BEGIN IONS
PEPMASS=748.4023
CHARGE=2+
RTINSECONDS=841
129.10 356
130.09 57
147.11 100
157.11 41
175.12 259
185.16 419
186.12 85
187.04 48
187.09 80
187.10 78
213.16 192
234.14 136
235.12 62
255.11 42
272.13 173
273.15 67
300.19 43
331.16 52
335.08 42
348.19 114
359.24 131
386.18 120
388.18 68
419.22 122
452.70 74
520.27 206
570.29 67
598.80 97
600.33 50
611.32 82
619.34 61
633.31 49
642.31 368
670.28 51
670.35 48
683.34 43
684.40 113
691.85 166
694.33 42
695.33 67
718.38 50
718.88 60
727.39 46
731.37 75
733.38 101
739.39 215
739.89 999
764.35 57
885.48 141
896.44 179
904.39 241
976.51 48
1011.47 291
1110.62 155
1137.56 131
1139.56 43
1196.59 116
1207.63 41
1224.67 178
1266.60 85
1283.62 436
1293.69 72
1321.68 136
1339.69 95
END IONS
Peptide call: RDNPKPNVSEALR (near certain, 99%)
Mods: none | Formula: C62H106N22O21 | Calculated monoisotopic mass: 1494.7903 Da | Mass error: -0.2 ppm | Protein match: Alpha-ketoglutarate dehydrogenase component 4 (KGD4, P82909) | Residues: 29-41 | Species: Homo sapiens | Precursor neutral mass: 1494.790 Da
Fragment ions:
739.89  precursor-NH3++
175.12  y1
739.39  precursor-H2O++
1224.67  y11
272.13  b2
1110.62  y10
885.48  y8
1321.68  b12
359.24  y3
1137.56  b10
386.18  b3
1339.69  y12
611.32  b5
1293.69  a12
670.35  y12++
255.11  b2-NH3
157.11  y1-H2O
1207.63  y11-NH3
Probable second peptide in the scan: IVSGKDYNVTANSK, charge 2, m/z 748.39; its peaks: y1 147.11, b2 213.16, y2 234.14, b3 300.19, y3 348.19, y4 419.22, y5 520.27, b6 600.33, y6 619.34, y7 733.38, y8 896.44, b9 976.51, y9 1011.47, y10 1139.56, y11 1196.59, y12 1283.62

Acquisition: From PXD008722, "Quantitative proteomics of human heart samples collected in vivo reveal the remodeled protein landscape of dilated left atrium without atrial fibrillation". The biological material was derived from Homo sapiens. Experimental condition: material: right atrium biopsy; clinical group: mitral valve regurgitation; fraction: 11. Protein digestion was performed with trypsin. Instrument: Q Exactive; fragmentation: HCD.